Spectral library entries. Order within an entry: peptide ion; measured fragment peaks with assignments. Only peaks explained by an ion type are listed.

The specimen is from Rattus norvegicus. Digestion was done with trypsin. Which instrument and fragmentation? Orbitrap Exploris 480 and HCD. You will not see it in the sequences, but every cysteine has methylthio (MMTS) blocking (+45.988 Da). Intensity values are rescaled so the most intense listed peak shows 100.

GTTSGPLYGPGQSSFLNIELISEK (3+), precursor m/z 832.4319
(120.081, 72%) [F immonium]
(127.086, 9%) [int. GP-CO]
(129.102, 21%) [y1-H2O]
(136.076, 23%) [Y immonium]
(147.113, 24%) [y1]
(155.082, 14%) [int. GP]
(183.148, 9%) [int. PL-CO]
(200.139, 10%) [int. LN-CO]
(211.144, 8%) [int. PL]
(228.134, 16%) [int. LN]
(242.114, 25%) [b3-H2O]
(283.141, 20%) [int. PGQ]
(329.144, 12%) [b4-H2O]
(340.161, 24%) [int. GPGQ]
(363.187, 68%) [y3]
(386.163, 10%) [b5-H2O]
(470.263, 11%) [int. LNIE]
(476.272, 26%) [y4]
(589.357, 26%) [y5]
(596.302, 16%) [b7-H2O]
(614.315, 14%) [b7]
(718.399, 66%) [y6]
(759.369, 29%) [b8-H2O]
(777.380, 29%) [b8]
(816.386, 10%) [b9-H2O]
(822.936, 9%) [y15-NH3(2+)]
(834.406, 9%) [b9]
(851.442, 11%) [y16-NH3(2+)]
(859.952, 31%) [y16(2+)]
(941.482, 9%) [y17(2+)]
(945.525, 100%) [y8]
(1046.551, 7%) [y19(2+)]
(1047.048, 11%) [y19(2+) 13C]
(1058.610, 58%) [y9]
(1116.531, 10%) [b12]
(1205.677, 29%) [y10]
(1272.585, 14%) [b14-H2O]
(1290.599, 8%) [b14]
(1292.711, 25%) [y11]
(1379.741, 32%) [y12]
Match confidence: very high, 99%

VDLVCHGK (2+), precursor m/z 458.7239
(110.071, 22%) [H immonium]
(129.103, 25%) [y1-H2O]
(130.087, 13%) [y1-NH3]
(147.113, 29%) [y1]
(187.107, 46%) [a2]
(204.134, 11%) [y2]
(215.103, 65%) [b2]
(328.188, 19%) [b3]
(341.191, 35%) [y3]
(351.676, 13%) [y6(2+)]
(490.190, 59%) [y4]
(589.257, 66%) [y5]
(702.341, 78%) [y6]
(800.343, 7%) [y7-NH3]
(817.370, 100%) [y7]
Match confidence: very high, 99%

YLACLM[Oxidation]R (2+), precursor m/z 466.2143
(136.076, 100%) [Y immonium]
(175.119, 7%) [y1]
(249.160, 68%) [a2]
(277.154, 18%) [b2]
(371.238, 3%) [y3-CH4SO]
(435.237, 3%) [y3]
(520.237, 10%) [y4-CH4SO]
(584.236, 12%) [y4]
(591.274, 50%) [y5-CH4SO]
(592.259, 13%) [b5-H2O]
(655.272, 57%) [y5]
(768.355, 11%) [y6]
Match confidence: very high, 99%

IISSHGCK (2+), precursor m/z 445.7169
(110.071, 31%) [H immonium]
(129.102, 17%) [y1-H2O]
(130.087, 3%) [y1-NH3]
(147.114, 9%) [y1]
(195.090, 3%) [int. HG]
(199.180, 63%) [a2]
(225.099, 5%) [int. SH]
(227.176, 11%) [b2]
(312.130, 4%) [int. SSH]
(353.132, 7%) [y3]
(369.152, 7%) [int. SSHG]
(389.172, 4%) [y7(2+)]
(490.190, 9%) [y4]
(577.228, 6%) [y5]
(595.328, 4%) [b6]
(646.254, 4%) [y6-H2O]
(664.253, 100%) [y6]
(759.319, 4%) [y7-H2O]
(777.339, 32%) [y7]
Match confidence: very high, 99%

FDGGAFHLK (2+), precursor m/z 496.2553
(110.071, 7%) [H immonium]
(120.081, 100%) [F immonium]
(129.102, 3%) [y1-H2O]
(130.086, 4%) [y1-NH3]
(147.113, 8%) [y1]
(223.156, 1%) [int. HL-CO]
(235.108, 21%) [a2]
(251.149, 2%) [int. HL]
(260.196, 4%) [y2]
(263.103, 15%) [b2]
(285.135, 2%) [int. FH]
(320.125, 2%) [b3]
(365.205, 4%) [y7(2+)]
(397.256, 7%) [y3]
(413.194, 1%) [int. GAFH]
(422.720, 4%) [y8(2+)]
(487.247, 3%) [precursor-H2O(2+)]
(544.324, 7%) [y4]
(615.362, 3%) [y5]
(672.382, 5%) [y6]
(729.404, 43%) [y7]
(732.317, 1%) [b7]
(826.420, 6%) [y8-H2O]
(844.430, 30%) [y8]
Match confidence: very high, 99%